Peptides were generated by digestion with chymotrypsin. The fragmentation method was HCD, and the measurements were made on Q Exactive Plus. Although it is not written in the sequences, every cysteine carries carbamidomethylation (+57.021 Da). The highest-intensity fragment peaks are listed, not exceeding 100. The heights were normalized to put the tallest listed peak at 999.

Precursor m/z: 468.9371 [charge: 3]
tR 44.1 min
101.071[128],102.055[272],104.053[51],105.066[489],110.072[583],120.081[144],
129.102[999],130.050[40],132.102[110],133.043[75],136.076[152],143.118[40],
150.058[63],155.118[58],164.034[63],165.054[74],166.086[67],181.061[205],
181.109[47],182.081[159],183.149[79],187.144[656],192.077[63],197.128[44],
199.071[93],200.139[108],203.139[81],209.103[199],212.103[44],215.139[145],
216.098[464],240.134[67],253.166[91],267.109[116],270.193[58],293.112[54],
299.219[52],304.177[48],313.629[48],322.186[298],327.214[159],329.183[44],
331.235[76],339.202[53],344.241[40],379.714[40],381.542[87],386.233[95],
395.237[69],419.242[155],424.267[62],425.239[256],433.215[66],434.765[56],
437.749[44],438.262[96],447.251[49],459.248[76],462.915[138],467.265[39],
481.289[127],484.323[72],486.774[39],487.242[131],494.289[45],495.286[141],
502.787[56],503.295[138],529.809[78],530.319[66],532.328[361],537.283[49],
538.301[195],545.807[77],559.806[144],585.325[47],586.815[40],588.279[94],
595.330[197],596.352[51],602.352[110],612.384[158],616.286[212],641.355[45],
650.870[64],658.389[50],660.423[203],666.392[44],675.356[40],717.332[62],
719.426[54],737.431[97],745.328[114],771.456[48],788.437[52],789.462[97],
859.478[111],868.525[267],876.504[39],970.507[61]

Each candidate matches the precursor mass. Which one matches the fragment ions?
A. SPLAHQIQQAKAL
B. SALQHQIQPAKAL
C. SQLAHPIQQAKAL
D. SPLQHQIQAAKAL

(C)

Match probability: 99%
Peaks accounted for: 110.072 [Imm-H], 216.098 [b2], 868.525 [y8], 503.295 [y9²⁺], 101.071 [Imm-Q], 132.102 [y1], 386.233 [y7²⁺], 199.071 [b2-NH3], 203.139 [y2], 331.235 [y3], 530.319 [y5], 650.870 [y12-NH3²⁺], 434.765 [y8²⁺], 658.389 [y6], 537.283 [b5], 641.355 [y6-NH3], 329.183 [b3]